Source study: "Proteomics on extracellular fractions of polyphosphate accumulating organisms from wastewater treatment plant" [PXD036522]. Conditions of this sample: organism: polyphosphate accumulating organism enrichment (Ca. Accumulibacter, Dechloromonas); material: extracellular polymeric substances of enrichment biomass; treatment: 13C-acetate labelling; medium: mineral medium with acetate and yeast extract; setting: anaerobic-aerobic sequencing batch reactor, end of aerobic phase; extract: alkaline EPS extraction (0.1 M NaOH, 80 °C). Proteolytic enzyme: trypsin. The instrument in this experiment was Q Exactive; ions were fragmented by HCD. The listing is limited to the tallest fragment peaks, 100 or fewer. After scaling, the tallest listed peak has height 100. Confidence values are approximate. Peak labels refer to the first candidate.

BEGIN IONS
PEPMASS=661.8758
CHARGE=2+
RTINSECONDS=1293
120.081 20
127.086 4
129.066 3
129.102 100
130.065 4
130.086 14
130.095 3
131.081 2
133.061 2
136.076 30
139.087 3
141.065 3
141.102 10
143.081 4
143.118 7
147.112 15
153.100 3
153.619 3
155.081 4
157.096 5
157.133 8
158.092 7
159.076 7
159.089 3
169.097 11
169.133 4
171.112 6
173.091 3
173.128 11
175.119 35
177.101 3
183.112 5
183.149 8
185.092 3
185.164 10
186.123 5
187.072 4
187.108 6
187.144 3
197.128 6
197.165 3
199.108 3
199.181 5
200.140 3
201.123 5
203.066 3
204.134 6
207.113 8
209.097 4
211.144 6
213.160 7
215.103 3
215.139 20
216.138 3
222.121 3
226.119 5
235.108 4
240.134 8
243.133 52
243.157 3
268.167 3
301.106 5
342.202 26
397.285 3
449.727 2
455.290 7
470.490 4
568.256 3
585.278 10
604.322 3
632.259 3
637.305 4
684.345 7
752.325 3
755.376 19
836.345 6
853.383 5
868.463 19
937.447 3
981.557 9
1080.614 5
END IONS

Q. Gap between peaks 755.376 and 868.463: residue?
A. The spacing of 113.087 matches leucine or isoleucine (L/I), whose residue mass is 113.084.

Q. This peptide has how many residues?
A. Peptide length = 12 residues.

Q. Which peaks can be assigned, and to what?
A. 175.119 -> y1; 585.278 -> y5; 684.345 -> y6; 755.376 -> y7; 868.463 -> y8; 981.557 -> y9; 1080.614 -> y10; 243.133 -> b2; 342.202 -> b3; 455.290 -> b4; 158.092 -> y1-NH3; 568.256 -> y5-NH3; 215.139 -> a2

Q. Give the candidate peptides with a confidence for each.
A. LEVILAVGHTDR (firm, 99%)

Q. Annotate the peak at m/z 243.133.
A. Identity of m/z 243.133: b2 - the first 2 residues (LE), charge 1+.

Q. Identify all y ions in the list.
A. y1, y5, y6, y7, y8, y9 and y10.

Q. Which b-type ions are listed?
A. b2, b3 and b4.

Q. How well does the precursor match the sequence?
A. The expected m/z is 661.8750, making the error +1.2 ppm.